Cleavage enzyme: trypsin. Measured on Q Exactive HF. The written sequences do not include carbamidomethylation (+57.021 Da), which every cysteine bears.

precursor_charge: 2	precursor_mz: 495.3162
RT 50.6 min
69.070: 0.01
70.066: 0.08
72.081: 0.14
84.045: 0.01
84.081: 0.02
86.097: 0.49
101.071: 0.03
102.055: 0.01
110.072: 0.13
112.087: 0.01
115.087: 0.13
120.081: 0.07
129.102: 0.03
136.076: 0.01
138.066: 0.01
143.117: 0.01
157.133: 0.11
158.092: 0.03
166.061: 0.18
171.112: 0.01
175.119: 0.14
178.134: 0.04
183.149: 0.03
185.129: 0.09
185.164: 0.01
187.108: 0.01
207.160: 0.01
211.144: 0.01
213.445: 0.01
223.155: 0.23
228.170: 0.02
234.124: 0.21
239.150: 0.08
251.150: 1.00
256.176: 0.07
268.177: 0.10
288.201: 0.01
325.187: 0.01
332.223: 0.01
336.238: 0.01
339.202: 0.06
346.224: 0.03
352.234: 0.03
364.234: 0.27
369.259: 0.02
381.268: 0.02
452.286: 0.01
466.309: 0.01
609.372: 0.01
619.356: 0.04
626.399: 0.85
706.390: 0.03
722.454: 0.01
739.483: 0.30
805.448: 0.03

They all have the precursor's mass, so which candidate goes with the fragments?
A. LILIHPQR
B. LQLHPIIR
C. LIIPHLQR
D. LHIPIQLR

Selected: D, LHIPIQLR. How many b and y ions does each candidate match? 1 for A, 2 for B, 1 for C and 6 for D.

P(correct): 0.98
Fragment assignments: y(1) +R 175.119, y(2) +L 288.201, y(5) +PIQ 626.399, y(6) +I 739.483, b(2) +LH 251.150, b(3) +I 364.234, y(1)-NH3 158.092, y(5)-NH3 609.372, y(6)-NH3 722.454, b(3)-H2O 346.224, a(2) 223.155, a(3) 336.238, int(IP-CO) 183.149, int(IP) 211.144, int(PIQ) 339.202, int(IPIQ) 452.286, imm(P) 70.066, imm(Q-NH3) 84.045, imm(L/I) 86.097, imm(Q) 101.071, imm(H) 110.072, imm(R-NH3) 112.087